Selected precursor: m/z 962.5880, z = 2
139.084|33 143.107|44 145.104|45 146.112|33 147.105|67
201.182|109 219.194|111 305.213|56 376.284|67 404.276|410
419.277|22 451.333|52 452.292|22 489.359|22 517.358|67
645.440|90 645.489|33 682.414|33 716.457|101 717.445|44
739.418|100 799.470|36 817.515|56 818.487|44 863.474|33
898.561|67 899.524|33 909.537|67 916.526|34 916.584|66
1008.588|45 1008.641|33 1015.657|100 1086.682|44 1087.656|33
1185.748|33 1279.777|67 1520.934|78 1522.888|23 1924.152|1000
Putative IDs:
- [iTRAQ8plex]-VLQATVVAVGSGSK[iTRAQ8plex] (99%)
Modifications: an iTRAQ 8-plex tag on the N-terminus and an iTRAQ 8-plex tag on K14
Elemental formula: C71[13C]14H150N22[15N]2O25
Mass error: +0.0 ppm
Cleavages seen: 10 of 13
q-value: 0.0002
Organism: Homo sapiens
Neutral mass: 1923.161 Da
Order not fixed by the main ion series: S11-K14
Peak annotations:
139.084|33 [unassigned] 143.107|44 [unassigned] 145.104|45 [unassigned] 146.112|33 [unassigned] 147.105|67 [unassigned]
201.182|109 [unassigned] 219.194|111 [unassigned] 305.213|56 [cleaved tag] 376.284|67 [a1] 404.276|410 [b1]
419.277|22 [unassigned] 451.333|52 [unassigned] 452.292|22 [unassigned] 489.359|22 [unassigned] 517.358|67 [b2]
645.440|90 [unassigned] 645.489|33 [unassigned] 682.414|33 [y4] 716.457|101 [b4] 717.445|44 [unassigned]
739.418|100 [y5] 799.470|36 [unassigned] 817.515|56 [b5] 818.487|44 [unassigned] 863.474|33 [unassigned]
898.561|67 [b6-H2O] 899.524|33 [unassigned] 909.537|67 [y7] 916.526|34 [unassigned] 916.584|66 [b6]
1008.588|45 [y8] 1008.641|33 [unassigned] 1015.657|100 [b7] 1086.682|44 [b8] 1087.656|33 [unassigned]
1185.748|33 [b9] 1279.777|67 [y11] 1520.934|78 [unassigned] 1522.888|23 [unassigned] 1924.152|1000 [unassigned]

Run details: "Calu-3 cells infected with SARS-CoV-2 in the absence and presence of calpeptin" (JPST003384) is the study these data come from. The sample originates from Homo sapiens. Enzyme: trypsin. The instrument was TripleTOF 5600.